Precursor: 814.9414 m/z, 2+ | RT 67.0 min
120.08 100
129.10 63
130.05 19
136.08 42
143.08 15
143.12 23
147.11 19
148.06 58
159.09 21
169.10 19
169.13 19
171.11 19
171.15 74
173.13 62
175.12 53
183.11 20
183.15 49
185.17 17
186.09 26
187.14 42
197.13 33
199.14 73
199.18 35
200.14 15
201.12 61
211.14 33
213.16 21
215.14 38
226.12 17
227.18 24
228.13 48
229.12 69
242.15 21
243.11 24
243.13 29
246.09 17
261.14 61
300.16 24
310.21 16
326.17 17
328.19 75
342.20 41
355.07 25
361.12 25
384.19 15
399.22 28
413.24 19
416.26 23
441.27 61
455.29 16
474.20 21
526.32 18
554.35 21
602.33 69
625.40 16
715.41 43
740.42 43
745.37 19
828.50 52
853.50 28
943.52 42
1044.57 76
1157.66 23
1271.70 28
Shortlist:
#1 VVELLADIVQNSSLE [0.99]
Modifications: none
Elemental formula: C71H121N17O26
Mass error: +0.8 ppm
Bond coverage: 8 of 14
Species: Mus musculus
Peak annotations:
- y1, 148.06
- y2, 261.14
- b2, 199.14
- b3, 328.19
- b4, 441.27
- b5, 554.35
- b7, 740.42
- b8, 853.50
- y1-H2O, 130.05
- y2-H2O, 243.13
- a2, 171.15
- LAD internal, 300.16
- VEL internal, 342.20
- ADIV internal, 399.22
- LLAD internal, 413.24
- VELL internal, 455.29

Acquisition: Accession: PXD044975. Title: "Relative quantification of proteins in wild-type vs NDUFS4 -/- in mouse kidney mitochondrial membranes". organism=Mus musculus. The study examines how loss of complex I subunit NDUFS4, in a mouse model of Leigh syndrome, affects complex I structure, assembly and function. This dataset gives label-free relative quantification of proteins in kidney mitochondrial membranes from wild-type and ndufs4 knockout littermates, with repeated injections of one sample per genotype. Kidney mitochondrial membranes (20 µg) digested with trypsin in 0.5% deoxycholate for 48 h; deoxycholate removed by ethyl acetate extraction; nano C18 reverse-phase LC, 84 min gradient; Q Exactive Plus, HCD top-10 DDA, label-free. The digest was prepared with trypsin. Method used for fragmentation: HCD.